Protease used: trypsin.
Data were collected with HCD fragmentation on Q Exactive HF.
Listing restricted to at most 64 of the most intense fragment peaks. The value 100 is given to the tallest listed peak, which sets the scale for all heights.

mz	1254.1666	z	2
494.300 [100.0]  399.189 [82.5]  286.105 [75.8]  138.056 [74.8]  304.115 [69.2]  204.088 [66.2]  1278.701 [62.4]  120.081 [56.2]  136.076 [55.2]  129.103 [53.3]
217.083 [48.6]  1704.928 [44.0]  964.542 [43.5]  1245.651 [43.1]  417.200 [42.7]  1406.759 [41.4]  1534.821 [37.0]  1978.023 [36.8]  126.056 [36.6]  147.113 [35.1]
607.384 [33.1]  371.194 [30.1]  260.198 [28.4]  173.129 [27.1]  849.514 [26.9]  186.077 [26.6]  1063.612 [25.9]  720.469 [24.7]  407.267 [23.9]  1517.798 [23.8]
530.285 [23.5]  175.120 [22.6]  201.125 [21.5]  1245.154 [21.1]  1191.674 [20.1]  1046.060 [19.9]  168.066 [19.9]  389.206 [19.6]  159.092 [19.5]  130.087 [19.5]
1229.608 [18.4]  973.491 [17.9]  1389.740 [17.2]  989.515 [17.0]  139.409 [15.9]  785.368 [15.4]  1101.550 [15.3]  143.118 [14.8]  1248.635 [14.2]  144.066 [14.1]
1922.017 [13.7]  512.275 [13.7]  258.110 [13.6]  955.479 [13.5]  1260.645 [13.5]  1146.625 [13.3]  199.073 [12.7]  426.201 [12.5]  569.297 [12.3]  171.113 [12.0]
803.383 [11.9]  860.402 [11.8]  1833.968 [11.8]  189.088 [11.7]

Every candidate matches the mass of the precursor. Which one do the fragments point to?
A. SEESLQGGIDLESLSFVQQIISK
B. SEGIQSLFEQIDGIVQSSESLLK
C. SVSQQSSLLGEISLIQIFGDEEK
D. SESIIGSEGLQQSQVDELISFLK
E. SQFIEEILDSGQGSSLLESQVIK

The answer is SESIIGSEGLQQSQVDELISFLK, option D. The counts of b and y ions that match are 3 for A, 3 for B, 3 for C, 27 for D and 3 for E.

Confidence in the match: secure, 99%
Assignments: 147.113 (y1) | 260.198 (y2) | 407.267 (y3) | 494.300 (y4) | 607.384 (y5) | 720.469 (y6) | 849.514 (y7) | 964.542 (y8) | 1063.612 (y9) | 1191.674 (y10) | 1278.701 (y11) | 1406.759 (y12) | 1534.821 (y13) | 1704.928 (y15) | 1833.968 (y16) | 1978.023 (y18) | 989.515 (y18^2+) | 1046.060 (y19^2+) | 217.083 (b2) | 304.115 (b3) | 417.200 (b4) | 530.285 (b5) | 803.383 (b8) | 860.402 (b9) | 973.491 (b10) | 1101.550 (b11) | 1229.608 (b12) | 129.103 (y1-H2O) | 130.087 (y1-NH3) | 1389.740 (y12-NH3) | 1517.798 (y13-NH3) | 199.073 (b2-H2O) | 286.105 (b3-H2O) | 399.189 (b4-H2O) | 512.275 (b5-H2O) | 569.297 (b6-H2O) | 785.368 (b8-H2O) | 955.479 (b10-H2O) | 189.088 (a2) | 389.206 (a4) | 1245.154 (precursor-H2O^2+) | 1245.651 (precursor-NH3^2+) | 143.118 (int IG-CO) | 171.113 (int IG) | 173.129 (int SI-CO) | 201.125 (int SI) | 120.081 (immonium F)